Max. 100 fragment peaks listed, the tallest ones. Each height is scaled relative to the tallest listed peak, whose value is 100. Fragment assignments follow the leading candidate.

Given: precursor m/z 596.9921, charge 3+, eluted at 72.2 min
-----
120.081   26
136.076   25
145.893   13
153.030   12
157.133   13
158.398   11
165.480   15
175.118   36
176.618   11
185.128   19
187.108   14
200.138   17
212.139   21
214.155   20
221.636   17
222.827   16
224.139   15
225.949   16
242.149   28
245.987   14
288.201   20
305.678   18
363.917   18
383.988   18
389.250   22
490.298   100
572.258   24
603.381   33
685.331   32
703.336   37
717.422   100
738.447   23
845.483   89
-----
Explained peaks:
175.118 → y1 +R
288.201 → y2 +L
389.250 → y3 +T
490.298 → y4 +T
603.381 → y5 +I
717.422 → y6 +N
845.483 → y7 +Q
242.149 → b2 +QI
703.336 → b6
224.139 → b2-H2O
685.331 → b6-H2O
214.155 → a2
157.133 → internal AL-CO
185.128 → internal AL
120.081 → Imm-F
Possible sequences:
- QIQDFALQQNITTLR (high)
PTMs: none | Calculated mass: 1787.9530 Da | Bond coverage: 9 of 14 | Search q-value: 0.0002 | Protein match: Protein translocase subunit SecD (secD, A0A2K8UH74) | Position in protein: 223-237 | Taxon: Candidatus Thiodictyon | Observed mass: 1787.954 Da

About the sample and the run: Organism: Candidatus Thiodictyon syntrophicum str. Cad16. The sample: strain: Cad16T; genome: GCA_002813775.1; material: cells from in situ dialysis bag culture; medium: autotrophic Pfennig's medium II; setting: Lake Cadagno chemocline, in situ. Digestion enzyme: trypsin. Instrument: Q Exactive; fragmentation: HCD.